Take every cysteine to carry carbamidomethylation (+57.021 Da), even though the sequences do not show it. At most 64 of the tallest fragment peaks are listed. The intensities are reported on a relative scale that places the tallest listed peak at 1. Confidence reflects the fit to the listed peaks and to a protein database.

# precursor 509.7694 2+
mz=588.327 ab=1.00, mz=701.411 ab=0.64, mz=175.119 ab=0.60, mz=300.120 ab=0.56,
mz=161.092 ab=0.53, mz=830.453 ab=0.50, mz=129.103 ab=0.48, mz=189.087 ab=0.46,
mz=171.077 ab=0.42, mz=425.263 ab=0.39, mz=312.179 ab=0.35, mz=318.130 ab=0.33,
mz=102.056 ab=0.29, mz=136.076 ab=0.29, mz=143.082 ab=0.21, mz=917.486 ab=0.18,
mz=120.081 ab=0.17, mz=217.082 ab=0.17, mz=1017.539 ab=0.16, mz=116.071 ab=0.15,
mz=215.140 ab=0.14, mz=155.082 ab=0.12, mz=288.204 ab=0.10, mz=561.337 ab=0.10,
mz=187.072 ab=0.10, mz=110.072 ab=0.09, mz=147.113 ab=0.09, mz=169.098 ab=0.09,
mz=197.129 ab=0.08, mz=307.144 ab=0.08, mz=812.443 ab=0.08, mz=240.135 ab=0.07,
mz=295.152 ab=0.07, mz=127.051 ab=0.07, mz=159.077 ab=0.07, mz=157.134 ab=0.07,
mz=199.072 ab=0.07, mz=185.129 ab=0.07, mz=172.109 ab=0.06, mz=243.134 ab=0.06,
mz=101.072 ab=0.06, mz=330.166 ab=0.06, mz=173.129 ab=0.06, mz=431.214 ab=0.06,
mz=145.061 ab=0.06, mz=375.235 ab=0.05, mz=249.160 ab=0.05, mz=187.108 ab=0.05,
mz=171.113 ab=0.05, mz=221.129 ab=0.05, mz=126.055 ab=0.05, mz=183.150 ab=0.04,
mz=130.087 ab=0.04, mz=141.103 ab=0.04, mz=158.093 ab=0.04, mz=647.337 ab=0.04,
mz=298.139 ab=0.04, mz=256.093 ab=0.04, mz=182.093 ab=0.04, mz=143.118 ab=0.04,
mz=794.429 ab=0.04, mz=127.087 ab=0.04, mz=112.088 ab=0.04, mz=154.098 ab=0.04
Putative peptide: TSEIYIHR
Confidence: 0.99
Molecular formula: C45H71N13O14
Calculated monoisotopic mass: 1017.5243 Da
Precursor mass error: -0.1 ppm
Share of listed intensity explained: 70%
Bond coverage: 7 of 7
Neutral mass: 1017.524 Da
Residues the ladder does not order: none
Ion assignments:
- 175.12: y1
- 312.18: y2
- 425.26: y3
- 588.33: y4
- 701.41: y5
- 830.45: y6
- 917.49: y7
- 189.09: b2
- 318.13: b3
- 431.21: b4
- 158.09: y1-NH3
- 295.15: y2-NH3
- 812.44: y6-H2O
- 171.08: b2-H2O
- 300.12: b3-H2O
- 161.09: a2
- 199.07: int SE-H2O
- 215.14: int EI-CO
- 217.08: int SE
- 243.13: int EI
- 330.17: int SEI
- 102.06: immonium E
- 110.07: immonium H
- 112.09: immonium R-NH3
- 136.08: immonium Y

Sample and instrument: The sample analysed here came from Mus musculus. Peptides were generated by digestion with trypsin. Tandem mass spectra were obtained on Q Exactive HF. Fragment m/z values are singly charged equivalents where a charge could be assigned, and as recorded otherwise.